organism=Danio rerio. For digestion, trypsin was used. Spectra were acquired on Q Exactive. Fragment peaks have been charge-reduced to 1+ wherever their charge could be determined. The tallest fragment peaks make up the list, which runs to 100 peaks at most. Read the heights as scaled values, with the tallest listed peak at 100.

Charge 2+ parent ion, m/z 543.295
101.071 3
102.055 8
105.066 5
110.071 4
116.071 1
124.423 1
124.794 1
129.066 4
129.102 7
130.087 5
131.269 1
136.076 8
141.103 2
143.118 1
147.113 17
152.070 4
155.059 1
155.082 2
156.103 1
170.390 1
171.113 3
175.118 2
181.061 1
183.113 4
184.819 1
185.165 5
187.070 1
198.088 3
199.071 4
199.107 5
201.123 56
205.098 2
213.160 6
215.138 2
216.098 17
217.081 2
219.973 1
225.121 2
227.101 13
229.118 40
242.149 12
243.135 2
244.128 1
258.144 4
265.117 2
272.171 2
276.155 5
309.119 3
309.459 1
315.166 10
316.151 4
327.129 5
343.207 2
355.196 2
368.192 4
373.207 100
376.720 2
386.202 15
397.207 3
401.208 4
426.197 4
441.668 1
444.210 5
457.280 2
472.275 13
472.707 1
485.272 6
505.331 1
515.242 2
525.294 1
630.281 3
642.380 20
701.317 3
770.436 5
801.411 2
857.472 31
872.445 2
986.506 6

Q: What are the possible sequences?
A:
* VESQVAVPEK 0.99

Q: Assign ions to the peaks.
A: 101.071: Q immonium, 102.055: E immonium, 129.102: y_1-H2O, 130.087: y_1-NH3, 143.118: internal-VA-CO, 147.113: y_1, 171.113: internal-VA, 198.088: internal-SQ-H2O, 199.071: internal-ES-H2O, 199.107: internal-PE-CO, 201.123: a_2, 216.098: internal-SQ, 217.081: internal-ES, 227.101: internal-PE, 229.118: b_2, 258.144: y_2-H2O, 276.155: y_2, 315.166: internal-SQV, 316.151: b_3, 355.196: y_3-H2O, 373.207: y_3, 376.720: y_7-H2O++, 386.202: internal-SQVA, 397.207: internal-AVPE, 426.197: b_4-H2O, 444.210: b_4, 472.275: y_4, 642.380: y_6, 770.436: y_7, 857.472: y_8, 986.506: y_9

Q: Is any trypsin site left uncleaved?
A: There are none.